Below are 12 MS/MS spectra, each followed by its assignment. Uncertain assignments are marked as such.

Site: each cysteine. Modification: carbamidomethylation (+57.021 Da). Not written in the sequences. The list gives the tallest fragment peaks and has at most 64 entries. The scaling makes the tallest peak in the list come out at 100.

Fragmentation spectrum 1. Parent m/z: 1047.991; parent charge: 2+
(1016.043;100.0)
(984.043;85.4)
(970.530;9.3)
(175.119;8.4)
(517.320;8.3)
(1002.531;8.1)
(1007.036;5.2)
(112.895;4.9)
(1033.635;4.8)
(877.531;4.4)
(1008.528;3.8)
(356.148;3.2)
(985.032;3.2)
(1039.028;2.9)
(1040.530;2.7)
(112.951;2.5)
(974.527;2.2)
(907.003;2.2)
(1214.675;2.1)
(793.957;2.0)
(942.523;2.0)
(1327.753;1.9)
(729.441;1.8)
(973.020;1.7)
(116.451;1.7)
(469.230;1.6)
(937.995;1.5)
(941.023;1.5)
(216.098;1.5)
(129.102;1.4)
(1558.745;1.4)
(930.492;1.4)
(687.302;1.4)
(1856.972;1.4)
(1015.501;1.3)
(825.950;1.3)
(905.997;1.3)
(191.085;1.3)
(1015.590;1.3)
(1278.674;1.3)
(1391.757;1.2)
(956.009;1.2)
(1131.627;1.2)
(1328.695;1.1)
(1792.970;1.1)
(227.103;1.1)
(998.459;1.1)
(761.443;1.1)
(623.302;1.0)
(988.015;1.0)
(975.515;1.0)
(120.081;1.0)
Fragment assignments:
216.098  b2 +NT
129.102  y1-H2O
623.302  y10-H2O++
1558.745  y13-CH4SO
120.081  immonium F
First choice: NTTGVTEEALKEFSM[Oxidation]M[Oxidation]FK (0.60); else another sequence or form (0.40)

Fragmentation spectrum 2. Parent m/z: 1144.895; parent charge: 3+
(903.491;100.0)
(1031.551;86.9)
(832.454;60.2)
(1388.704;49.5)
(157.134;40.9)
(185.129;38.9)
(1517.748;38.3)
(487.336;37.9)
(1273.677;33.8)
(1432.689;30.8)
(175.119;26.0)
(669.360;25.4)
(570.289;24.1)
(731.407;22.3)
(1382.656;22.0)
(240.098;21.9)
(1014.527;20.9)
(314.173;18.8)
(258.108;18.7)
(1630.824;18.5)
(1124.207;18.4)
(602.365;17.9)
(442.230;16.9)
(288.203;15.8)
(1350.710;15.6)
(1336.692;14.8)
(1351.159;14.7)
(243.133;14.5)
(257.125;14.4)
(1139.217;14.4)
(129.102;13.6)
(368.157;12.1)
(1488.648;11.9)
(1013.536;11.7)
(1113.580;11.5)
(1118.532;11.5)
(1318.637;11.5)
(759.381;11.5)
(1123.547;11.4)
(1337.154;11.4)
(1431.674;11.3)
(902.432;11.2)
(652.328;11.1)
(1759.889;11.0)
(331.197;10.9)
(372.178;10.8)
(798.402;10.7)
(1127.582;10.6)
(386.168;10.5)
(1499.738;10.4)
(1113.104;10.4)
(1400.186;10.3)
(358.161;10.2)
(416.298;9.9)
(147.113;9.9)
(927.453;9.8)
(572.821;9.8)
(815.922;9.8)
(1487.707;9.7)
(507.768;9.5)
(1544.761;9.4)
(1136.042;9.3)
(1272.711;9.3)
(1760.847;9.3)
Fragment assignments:
175.119  y1 +R
288.203  y2 +L
416.298  y3 +K
487.336  y4 +A
602.365  y5 +D
731.407  y6 +E
832.454  y7 +T
903.491  y8 +A
1031.551  y9 +Q
572.821  y10++ +L
1273.677  y11 +E
1388.704  y12 +D
1517.748  y13 +E
759.381  y13++
1630.824  y14 +L
815.922  y14++
1759.889  y15 +E
1382.656  y23++
185.129  b2 +AL
314.173  b3 +E
442.230  b4 +Q
570.289  b5 +Q
669.360  b6 +V
798.402  b7 +E
927.453  b8 +E
1431.674  b12
1544.761  b13 +L
1013.536  y9-H2O
1014.527  y9-NH3
507.768  y9-NH3++
1499.738  y13-H2O
1487.707  y25-NH3++
652.328  b6-NH3
157.134  a2
1139.217  prec-NH3+++
240.098  int(EQ-H2O)
243.133  int(LE)
257.125  int(QQ)
258.108  int(EQ)
358.161  int(VEE)
368.157  int(EQQ-H2O)
372.178  int(LEE)
386.168  int(EQQ)
First choice: ALEQQVEEM[Oxidation]KTQLEELEDELQATEDAKLR (0.99)
Chemical formula: C143H238N38O57S
Theoretical neutral mass: 3431.6614 Da
Protein's organism: Homo sapiens
Order not fixed by the main ion series: A1-L2, M9-Q12

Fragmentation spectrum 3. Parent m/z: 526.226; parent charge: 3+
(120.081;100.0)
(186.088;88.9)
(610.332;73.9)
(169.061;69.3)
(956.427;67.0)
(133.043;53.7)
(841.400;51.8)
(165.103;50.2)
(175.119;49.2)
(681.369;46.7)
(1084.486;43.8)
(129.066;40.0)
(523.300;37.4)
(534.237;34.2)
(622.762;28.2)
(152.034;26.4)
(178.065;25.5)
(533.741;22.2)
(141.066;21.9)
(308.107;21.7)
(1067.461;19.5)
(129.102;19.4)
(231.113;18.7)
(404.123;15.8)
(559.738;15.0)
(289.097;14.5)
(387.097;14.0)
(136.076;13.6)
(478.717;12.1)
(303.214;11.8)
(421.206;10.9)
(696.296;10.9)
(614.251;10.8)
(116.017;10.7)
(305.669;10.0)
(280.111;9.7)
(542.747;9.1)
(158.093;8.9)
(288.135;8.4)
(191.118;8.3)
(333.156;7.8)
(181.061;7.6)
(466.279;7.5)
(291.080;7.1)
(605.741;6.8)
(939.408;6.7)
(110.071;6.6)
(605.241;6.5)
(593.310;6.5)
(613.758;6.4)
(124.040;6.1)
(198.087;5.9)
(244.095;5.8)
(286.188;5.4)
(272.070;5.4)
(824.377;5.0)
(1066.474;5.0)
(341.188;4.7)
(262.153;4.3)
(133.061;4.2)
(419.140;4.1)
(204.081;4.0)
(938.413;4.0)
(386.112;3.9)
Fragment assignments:
175.119  y1 +R
303.214  y2 +K
466.279  y3 +Y
523.300  y4 +G
262.153  y4++
610.332  y5 +S
305.669  y5++
681.369  y6 +A
341.188  y6++
841.400  y7 +C
421.206  y7++
956.427  y8 +D
478.717  y8++
1084.486  y9 +Q
542.747  y9++
622.762  y10++ +C
696.296  y11++ +F
186.088  b2 +GQ
333.156  b3 +F
286.188  y2-NH3
593.310  y5-NH3
824.377  y7-NH3
938.413  y8-H2O
939.408  y8-NH3
1066.474  y9-H2O
1067.461  y9-NH3
533.741  y9-H2O++
534.237  y9-NH3++
613.758  y10-H2O++
614.251  y10-NH3++
169.061  b2-NH3
158.093  a2
244.095  int(QD)
280.111  int(FC-CO)
289.097  int(CQ)
308.107  int(FC)
404.123  int(CQD)
120.081  immonium F
133.043  immonium C(cam)
136.076  immonium Y
First choice: GQFCQDCASGYKR (0.99)
Chemical formula: C64H97N21O22S2
Theoretical neutral mass: 1575.6558 Da
Protein's organism: Homo sapiens
Order not fixed by the main ion series: G1-Q2

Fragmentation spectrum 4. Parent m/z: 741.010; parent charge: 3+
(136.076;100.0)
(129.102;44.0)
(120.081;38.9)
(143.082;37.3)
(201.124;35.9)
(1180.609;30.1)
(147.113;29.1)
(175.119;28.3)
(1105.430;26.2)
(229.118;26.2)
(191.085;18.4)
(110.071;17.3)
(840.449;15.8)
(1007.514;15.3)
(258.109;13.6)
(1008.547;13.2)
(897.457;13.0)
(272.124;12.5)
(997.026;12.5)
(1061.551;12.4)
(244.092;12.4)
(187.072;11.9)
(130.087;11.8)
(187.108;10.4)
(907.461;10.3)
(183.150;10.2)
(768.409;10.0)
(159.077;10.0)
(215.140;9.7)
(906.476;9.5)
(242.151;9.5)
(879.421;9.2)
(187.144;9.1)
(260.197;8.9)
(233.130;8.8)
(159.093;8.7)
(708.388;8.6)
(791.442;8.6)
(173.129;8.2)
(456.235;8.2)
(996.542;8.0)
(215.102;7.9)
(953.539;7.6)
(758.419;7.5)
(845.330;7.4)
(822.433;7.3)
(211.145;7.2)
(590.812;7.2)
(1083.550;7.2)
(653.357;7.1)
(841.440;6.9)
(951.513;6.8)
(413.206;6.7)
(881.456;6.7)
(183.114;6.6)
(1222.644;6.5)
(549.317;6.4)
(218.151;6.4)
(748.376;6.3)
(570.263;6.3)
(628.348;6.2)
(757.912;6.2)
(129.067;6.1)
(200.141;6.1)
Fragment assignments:
147.113  y1 +K
570.263  y4 +YEM
845.330  y6 +CD
1105.430  y8 +PY
840.449  b8
953.539  b9 +L
129.102  y1-H2O
130.087  y1-NH3
708.388  b7-H2O
822.433  b8-H2O
413.206  int(PSVE)
136.076  immonium Y
First choice: VPSVELTNLYPYCDYEMK (0.90)
Chemical formula: C100H149N21O32S2
Theoretical neutral mass: 2220.0119 Da
Protein's organism: Homo sapiens
Order not fixed by the main ion series: V1-N8, P11-Y12, C13-D14, Y15-M17

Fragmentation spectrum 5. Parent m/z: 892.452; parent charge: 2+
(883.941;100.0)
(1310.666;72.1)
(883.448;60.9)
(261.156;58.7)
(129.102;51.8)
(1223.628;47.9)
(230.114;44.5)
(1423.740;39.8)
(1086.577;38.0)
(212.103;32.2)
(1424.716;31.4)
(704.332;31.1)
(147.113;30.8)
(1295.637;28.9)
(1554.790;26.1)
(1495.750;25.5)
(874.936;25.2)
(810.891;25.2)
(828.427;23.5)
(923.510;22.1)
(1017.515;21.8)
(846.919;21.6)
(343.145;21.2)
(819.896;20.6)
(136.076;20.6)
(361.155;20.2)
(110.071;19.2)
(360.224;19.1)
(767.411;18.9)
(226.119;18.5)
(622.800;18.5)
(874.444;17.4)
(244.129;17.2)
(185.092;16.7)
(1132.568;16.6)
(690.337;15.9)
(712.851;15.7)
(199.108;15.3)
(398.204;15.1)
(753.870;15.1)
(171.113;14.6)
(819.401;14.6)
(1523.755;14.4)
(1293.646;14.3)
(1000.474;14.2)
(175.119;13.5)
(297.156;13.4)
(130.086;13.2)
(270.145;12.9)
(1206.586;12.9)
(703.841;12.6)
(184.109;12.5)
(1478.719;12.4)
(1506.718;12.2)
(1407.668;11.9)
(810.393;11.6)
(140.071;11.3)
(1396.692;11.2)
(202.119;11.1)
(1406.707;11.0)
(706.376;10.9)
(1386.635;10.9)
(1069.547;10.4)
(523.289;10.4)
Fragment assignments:
147.113  y1 +K
261.156  y2 +N
360.224  y3 +V
523.289  y4 +Y
767.411  y6 +PF
923.510  y7 +R
1086.577  y8 +Y
1223.628  y9 +H
1310.666  y10 +S
1423.740  y11 +L
1554.790  y12 +M
828.427  y13++ +T
230.114  b2 +QT
361.155  b3 +M
712.851  b11++
1523.755  b12 +V
819.401  b13++ +N
129.102  y1-H2O
130.086  y1-NH3
244.129  y2-NH3
1069.547  y8-NH3
1293.646  y10-NH3
212.103  b2-H2O
343.145  b3-H2O
1000.474  b8-NH3
622.800  b10-NH3++
703.841  b11-H2O++
704.332  b11-NH3++
1506.718  b12-NH3
753.870  b12-NH3++
810.393  b13-H2O++
810.891  b13-NH3++
202.119  a2
1495.750  a12
883.448  prec-H2O++
883.941  prec-NH3++
110.071  immonium H
136.076  immonium Y
819.896  b13++ M+1
First choice: QTMLSHYRPFYVNK (0.99)
Chemical formula: C82H122N22O21S
Theoretical neutral mass: 1782.8876 Da
Protein's organism: Homo sapiens
Order not fixed by the main ion series: P9-F10

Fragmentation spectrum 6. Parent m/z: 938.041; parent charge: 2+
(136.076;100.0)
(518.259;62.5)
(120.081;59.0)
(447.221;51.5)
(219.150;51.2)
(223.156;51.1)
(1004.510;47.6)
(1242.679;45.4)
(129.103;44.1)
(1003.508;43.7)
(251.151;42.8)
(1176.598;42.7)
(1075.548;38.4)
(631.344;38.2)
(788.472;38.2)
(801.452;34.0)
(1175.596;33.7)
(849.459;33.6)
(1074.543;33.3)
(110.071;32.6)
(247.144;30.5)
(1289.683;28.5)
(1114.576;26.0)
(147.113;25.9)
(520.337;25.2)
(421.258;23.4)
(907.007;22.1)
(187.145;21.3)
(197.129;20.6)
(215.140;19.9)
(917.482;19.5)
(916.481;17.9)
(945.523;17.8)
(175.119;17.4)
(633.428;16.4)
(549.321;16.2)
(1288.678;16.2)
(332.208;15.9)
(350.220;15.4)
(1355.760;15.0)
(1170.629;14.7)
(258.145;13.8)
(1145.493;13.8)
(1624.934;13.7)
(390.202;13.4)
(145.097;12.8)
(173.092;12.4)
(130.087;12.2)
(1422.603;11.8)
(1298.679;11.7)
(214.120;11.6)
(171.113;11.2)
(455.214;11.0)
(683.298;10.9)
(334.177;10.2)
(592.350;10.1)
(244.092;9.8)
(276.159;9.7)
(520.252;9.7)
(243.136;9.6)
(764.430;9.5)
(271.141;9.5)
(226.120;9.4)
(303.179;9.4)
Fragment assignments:
147.113  y1 +K
592.350  y5
788.472  y7 +PV
1242.679  y11
1355.760  y12 +L
1624.934  y15 +VAV
251.151  b2 +HI
350.220  b3 +V
421.258  b4 +A
129.103  y1-H2O
130.087  y1-NH3
332.208  b3-H2O
223.156  a2
455.214  int(PEID)
110.071  immonium H
120.081  immonium F
First choice: HIVAVLPEIDPVLFQGK (0.98)
Chemical formula: C89H143N21O23
Theoretical neutral mass: 1874.0666 Da
Protein's organism: Homo sapiens
Order not fixed by the main ion series: H1-I2, P7-D10, P11-V12, L13-G16

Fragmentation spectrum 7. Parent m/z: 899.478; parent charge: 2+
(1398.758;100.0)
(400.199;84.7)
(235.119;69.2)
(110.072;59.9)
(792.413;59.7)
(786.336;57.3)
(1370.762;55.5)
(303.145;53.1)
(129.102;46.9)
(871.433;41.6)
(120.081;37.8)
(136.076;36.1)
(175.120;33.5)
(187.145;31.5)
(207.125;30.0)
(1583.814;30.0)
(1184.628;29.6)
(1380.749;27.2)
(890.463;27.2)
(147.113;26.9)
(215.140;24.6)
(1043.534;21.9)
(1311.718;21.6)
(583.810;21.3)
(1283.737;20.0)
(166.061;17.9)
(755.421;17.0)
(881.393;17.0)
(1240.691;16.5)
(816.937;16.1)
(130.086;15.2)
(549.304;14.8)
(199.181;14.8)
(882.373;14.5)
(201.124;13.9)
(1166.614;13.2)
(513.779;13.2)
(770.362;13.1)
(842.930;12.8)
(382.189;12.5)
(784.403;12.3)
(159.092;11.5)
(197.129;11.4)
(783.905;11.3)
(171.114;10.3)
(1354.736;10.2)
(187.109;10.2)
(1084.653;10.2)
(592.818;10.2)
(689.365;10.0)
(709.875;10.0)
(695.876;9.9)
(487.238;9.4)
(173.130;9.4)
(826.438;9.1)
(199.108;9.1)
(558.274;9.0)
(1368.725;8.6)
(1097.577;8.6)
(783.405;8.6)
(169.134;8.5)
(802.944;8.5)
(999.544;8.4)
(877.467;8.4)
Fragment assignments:
303.145  y2 +HF
400.199  y3 +P
558.274  y5 +AS
1043.534  y9
1583.814  y13
792.413  y13++
842.930  y14++ +T
215.140  b2 +LT
755.421  b6
999.544  b8 +PF
1240.691  b10 +LQ
1311.718  b11 +A
1398.758  b12 +S
816.937  b14++ +PH
382.189  y3-H2O
783.405  y13-H2O++
783.905  y13-NH3++
197.129  b2-H2O
1380.749  b12-H2O
187.145  a2
1283.737  a11
1370.762  a12
171.114  int(TP-CO)
199.108  int(TP)
207.125  int(PH-CO)
235.119  int(PH)
110.072  immonium H
120.081  immonium F
159.092  immonium W
784.403  y13-NH3++ M+1
First choice: LTPTWRPFLQASPHF (0.99)
Chemical formula: C87H124N22O20
Theoretical neutral mass: 1796.9362 Da
Protein's organism: Homo sapiens
Order not fixed by the main ion series: P3-R6, P7-F8, L9-Q10

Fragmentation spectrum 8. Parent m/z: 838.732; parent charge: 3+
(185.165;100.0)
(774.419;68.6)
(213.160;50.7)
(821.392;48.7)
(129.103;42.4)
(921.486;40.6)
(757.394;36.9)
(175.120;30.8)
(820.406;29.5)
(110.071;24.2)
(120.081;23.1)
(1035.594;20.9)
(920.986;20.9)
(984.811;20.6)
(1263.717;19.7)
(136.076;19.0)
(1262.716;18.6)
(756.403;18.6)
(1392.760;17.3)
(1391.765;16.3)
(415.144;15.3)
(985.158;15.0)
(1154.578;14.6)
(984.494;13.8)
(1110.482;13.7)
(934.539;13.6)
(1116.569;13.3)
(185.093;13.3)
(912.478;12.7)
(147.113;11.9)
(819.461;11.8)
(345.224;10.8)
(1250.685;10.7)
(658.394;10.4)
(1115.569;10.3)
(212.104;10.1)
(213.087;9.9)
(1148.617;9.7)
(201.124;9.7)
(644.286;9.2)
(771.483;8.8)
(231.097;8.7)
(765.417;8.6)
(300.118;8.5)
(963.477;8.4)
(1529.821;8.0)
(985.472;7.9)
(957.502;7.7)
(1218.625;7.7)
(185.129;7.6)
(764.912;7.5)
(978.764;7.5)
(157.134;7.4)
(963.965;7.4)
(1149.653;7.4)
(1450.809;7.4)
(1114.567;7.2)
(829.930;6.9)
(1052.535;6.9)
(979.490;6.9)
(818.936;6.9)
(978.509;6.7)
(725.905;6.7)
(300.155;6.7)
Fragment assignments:
175.120  y1 +R
345.224  y3 +GL
819.461  y7
1250.685  y11
1450.809  y13 +TV
725.905  y13++
818.936  y14++ +W
963.477  y16++ +CE
231.097  b2 +ET
213.087  b2-H2O
120.081  immonium F
First choice: ETQTECEWTVDTSKLVFDGLR (0.90)
Chemical formula: C108H168N28O39S
Theoretical neutral mass: 2513.1744 Da
Protein's organism: Homo sapiens
Order not fixed by the main ion series: E1-T2, Q3-E5, C6-E7, T9-V10, D11-K14, L15-D18, G19-L20

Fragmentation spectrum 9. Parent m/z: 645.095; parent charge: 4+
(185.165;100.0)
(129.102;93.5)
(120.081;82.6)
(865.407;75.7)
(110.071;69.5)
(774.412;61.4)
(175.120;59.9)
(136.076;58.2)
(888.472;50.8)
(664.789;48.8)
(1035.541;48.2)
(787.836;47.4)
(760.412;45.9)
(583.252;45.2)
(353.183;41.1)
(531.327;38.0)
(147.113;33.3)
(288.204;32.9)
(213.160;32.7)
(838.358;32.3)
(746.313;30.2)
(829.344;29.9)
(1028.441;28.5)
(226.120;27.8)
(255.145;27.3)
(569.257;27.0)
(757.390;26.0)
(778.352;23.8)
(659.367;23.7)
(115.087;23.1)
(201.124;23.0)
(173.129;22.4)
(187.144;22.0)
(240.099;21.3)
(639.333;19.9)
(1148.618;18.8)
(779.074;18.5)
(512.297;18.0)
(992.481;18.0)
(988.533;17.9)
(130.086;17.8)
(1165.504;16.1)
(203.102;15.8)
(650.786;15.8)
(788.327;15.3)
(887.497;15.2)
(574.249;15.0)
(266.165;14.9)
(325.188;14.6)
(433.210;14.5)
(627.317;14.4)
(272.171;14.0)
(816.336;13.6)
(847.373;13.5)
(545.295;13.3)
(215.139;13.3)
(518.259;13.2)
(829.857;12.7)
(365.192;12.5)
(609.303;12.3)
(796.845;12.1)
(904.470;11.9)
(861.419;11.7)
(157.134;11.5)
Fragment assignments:
175.120  y1 +R
512.297  y4 +TVH
659.367  y5 +F
760.412  y6 +T
888.472  y7 +Q
1035.541  y8 +F
1148.618  y9 +L
213.160  b2 +VI
185.165  a2
365.192  int(VQH)
110.071  immonium H
120.081  immonium F
First choice: VIVQHPETVGSGPQLFQTFTVHR (0.90)
Chemical formula: C117H181N33O33
Theoretical neutral mass: 2576.3500 Da
Order not fixed by the main ion series: V1-I2, V3-Q14, T20-H22

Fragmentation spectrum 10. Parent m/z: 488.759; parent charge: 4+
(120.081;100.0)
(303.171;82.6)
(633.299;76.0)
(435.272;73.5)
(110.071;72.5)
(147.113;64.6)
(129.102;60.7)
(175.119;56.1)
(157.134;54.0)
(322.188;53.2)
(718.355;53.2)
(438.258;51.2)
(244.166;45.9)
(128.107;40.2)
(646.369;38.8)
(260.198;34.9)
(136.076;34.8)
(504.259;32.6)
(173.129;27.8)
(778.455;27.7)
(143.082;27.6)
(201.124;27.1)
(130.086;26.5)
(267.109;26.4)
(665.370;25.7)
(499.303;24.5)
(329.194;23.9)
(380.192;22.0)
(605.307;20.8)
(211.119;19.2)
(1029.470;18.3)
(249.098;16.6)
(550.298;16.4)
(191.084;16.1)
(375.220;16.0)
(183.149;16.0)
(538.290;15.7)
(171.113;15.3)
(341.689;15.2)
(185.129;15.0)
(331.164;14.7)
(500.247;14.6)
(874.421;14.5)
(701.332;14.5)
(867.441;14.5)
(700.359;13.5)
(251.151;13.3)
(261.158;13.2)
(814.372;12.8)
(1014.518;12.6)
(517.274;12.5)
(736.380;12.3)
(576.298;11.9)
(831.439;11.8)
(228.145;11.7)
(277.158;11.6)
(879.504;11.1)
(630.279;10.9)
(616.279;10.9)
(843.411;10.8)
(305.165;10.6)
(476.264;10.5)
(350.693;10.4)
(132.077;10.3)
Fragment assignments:
147.113  y1 +K
244.166  y2 +P
201.124  b2 +LS
129.102  y1-H2O
130.086  y1-NH3
303.171  y5-H2O++
867.441  y15-H2O++
173.129  a2
380.192  int(LEH)
110.071  immonium H
120.081  immonium F
First choice: LSMM[Oxidation]IHPAAFTLEHIPK (0.30); else LSM[Oxidation]MIHPAAFTLEHIPK (0.30); else another sequence or form (0.40)

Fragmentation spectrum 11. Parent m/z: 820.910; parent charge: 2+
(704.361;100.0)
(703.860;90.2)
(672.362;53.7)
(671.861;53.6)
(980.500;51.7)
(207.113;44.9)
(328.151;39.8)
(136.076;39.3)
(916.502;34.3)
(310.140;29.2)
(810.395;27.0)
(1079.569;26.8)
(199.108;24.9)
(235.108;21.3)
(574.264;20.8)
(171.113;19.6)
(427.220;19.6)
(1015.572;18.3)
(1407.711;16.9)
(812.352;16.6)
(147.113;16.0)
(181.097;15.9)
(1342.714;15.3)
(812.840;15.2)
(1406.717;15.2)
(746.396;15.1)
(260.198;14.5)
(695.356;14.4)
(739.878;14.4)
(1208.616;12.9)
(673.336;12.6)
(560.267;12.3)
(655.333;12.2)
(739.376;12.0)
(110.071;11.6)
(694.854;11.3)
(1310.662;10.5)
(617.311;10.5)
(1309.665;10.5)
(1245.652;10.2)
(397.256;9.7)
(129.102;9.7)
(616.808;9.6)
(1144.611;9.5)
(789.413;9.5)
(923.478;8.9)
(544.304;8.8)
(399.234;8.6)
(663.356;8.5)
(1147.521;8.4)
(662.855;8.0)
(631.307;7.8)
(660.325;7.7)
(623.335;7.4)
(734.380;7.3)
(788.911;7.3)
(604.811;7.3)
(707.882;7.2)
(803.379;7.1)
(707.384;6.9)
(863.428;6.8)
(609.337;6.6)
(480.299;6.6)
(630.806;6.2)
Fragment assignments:
147.113  y1 +K
260.198  y2 +I
397.256  y3 +H
673.336  y5 +EM[Oxidation]
810.395  y6 +H
923.478  y7 +L
980.500  y8 +G
1079.569  y9 +V
1208.616  y10 +E
604.811  y10++
1309.665  y11 +T
655.333  y11++
1406.717  y12 +P
703.860  y12++
739.376  y13++ +A
235.108  b2 +YA
129.102  y1-H2O
609.337  y5-CH4SO
746.396  y6-CH4SO
916.502  y8-CH4SO
1015.572  y9-CH4SO
1144.611  y10-CH4SO
623.335  y11-CH4SO++
1342.714  y12-CH4SO
671.861  y12-CH4SO++
694.854  y12-H2O++
707.384  y13-CH4SO++
207.113  a2
788.911  prec-CH4SO++
310.140  int(PTE-H2O)
328.151  int(PTE)
427.220  int(PTEV)
110.071  immonium H
136.076  immonium Y
672.362  y12-CH4SO++ M+1
695.356  y12-H2O++ M+1
704.361  y12++ M+1
707.882  y13-CH4SO++ M+1
739.878  y13++ M+1
789.413  prec-CH4SO++ M+1
1310.662  y11 M+1
1407.711  y12 M+1
First choice: YAPTEVGLHEM[Oxidation]HIK (0.99)
Chemical formula: C73H113N19O22S
Theoretical neutral mass: 1639.8028 Da
Protein's organism: Homo sapiens
Order not fixed by the main ion series: E10-M11

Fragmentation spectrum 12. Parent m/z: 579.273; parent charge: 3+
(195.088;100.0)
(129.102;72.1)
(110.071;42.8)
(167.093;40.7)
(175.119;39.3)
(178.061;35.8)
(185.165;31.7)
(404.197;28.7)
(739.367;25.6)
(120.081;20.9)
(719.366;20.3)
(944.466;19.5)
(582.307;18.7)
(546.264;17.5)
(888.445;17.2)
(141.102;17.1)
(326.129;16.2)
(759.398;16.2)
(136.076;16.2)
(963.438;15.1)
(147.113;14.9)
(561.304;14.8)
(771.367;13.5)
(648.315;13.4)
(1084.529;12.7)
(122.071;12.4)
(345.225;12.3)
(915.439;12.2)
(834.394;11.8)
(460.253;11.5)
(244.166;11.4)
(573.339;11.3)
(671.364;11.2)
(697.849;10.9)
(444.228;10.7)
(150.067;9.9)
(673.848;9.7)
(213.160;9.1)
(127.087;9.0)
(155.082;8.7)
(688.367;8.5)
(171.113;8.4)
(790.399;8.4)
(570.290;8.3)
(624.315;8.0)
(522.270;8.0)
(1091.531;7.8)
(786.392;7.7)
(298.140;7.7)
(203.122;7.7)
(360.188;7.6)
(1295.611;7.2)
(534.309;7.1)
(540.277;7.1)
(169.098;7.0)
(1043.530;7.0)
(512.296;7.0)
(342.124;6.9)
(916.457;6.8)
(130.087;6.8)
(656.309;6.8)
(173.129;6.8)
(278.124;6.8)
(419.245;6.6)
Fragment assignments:
175.119  y1 +R
419.245  y3 +ML
582.307  y4 +Y
719.366  y5 +H
360.188  y5++
834.394  y6 +D
963.438  y7 +E
1091.531  y8 +K
648.315  y10++ +GF
697.849  y11++ +V
771.367  y12++ +M[Oxidation]
195.088  b2 +GH
342.124  b3 +M[Oxidation]
739.367  y12-CH4SO++
278.124  b3-CH4SO
167.093  a2
110.071  immonium H
120.081  immonium F
136.076  immonium Y
First choice: GHM[Oxidation]VGFKEDHYMLR (0.99)
Chemical formula: C76H114N22O21S2
Theoretical neutral mass: 1734.7970 Da
Protein's organism: Homo sapiens
Order not fixed by the main ion series: G1-H2, G5-F6, M12-L13

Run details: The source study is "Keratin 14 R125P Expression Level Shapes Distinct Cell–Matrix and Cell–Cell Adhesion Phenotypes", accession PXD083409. The material is from Homo sapiens. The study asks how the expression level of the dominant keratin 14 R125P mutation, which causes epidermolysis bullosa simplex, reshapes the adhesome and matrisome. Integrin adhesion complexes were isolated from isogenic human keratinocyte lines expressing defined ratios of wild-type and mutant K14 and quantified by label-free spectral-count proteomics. Recorded for this sample: material: integrin adhesion complexes from keratinocytes; time: 72 h culture; extract: DTBP-crosslinked integrin adhesion complex isolation, in-gel trypsin digestion. The digest was prepared with trypsin. Instrument = Q Exactive HF.